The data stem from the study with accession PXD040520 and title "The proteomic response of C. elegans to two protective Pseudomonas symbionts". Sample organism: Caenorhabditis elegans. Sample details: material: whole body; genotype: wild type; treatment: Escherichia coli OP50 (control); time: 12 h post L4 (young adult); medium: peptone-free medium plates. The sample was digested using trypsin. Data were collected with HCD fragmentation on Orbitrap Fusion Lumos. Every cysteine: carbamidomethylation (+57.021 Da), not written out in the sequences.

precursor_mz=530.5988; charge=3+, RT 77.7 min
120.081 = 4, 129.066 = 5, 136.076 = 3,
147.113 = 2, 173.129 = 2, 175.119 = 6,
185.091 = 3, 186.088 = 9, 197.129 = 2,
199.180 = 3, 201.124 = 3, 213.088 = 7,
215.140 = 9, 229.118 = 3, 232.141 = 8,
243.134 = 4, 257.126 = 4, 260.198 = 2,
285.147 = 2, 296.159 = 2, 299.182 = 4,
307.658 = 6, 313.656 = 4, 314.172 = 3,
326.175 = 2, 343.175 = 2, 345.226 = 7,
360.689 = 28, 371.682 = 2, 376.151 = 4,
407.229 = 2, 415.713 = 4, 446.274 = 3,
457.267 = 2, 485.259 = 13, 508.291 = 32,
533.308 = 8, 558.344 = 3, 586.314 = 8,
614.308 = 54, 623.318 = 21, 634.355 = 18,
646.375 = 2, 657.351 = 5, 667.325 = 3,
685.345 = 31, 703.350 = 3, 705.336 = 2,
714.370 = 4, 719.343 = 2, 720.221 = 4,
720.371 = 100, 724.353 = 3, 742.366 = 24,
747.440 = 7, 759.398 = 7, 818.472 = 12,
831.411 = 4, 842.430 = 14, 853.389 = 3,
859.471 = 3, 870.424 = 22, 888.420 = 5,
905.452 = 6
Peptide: RAAWEAGQPDYLGR, high, 99%
PTMs: none
Precursor error: -0.0 ppm
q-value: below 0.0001
Precursor neutral mass: 1588.775 Da
What each peak is:
120.081 = 4 unknown, 129.066 = 5 internal AG, 136.076 = 3 immonium Y,
147.113 = 2 unknown, 173.129 = 2 unknown, 175.119 = 6 y1,
185.091 = 3 internal PD-CO, 186.088 = 9 internal GQ, 197.129 = 2 unknown,
199.180 = 3 unknown, 201.124 = 3 unknown, 213.088 = 7 internal PD,
215.140 = 9 unknown, 229.118 = 3 unknown, 232.141 = 8 y2,
243.134 = 4 b4^2+, 257.126 = 4 internal AGQ, 260.198 = 2 unknown,
285.147 = 2 unknown, 296.159 = 2 unknown, 299.182 = 4 b3,
307.658 = 6 b5^2+, 313.656 = 4 unknown, 314.172 = 3 unknown,
326.175 = 2 unknown, 343.175 = 2 b6^2+, 345.226 = 7 y3,
360.689 = 28 y6^2+, 371.682 = 2 b7^2+, 376.151 = 4 internal PDY,
407.229 = 2 unknown, 415.713 = 4 y7-H2O^2+, 446.274 = 3 unknown,
457.267 = 2 a4, 485.259 = 13 b4, 508.291 = 32 y4,
533.308 = 8 unknown, 558.344 = 3 unknown, 586.314 = 8 a5,
614.308 = 54 b5, 623.318 = 21 y5, 634.355 = 18 unknown,
646.375 = 2 unknown, 657.351 = 5 a6, 667.325 = 3 unknown,
685.345 = 31 b6, 703.350 = 3 y6-NH3, 705.336 = 2 unknown,
714.370 = 4 a7, 719.343 = 2 unknown, 720.221 = 4 unknown,
720.371 = 100 y6, 724.353 = 3 b7-H2O, 742.366 = 24 b7,
747.440 = 7 unknown, 759.398 = 7 unknown, 818.472 = 12 unknown,
831.411 = 4 y7-NH3, 842.430 = 14 a8, 853.389 = 3 unknown,
859.471 = 3 unknown, 870.424 = 22 b8, 888.420 = 5 y8-NH3,
905.452 = 6 y8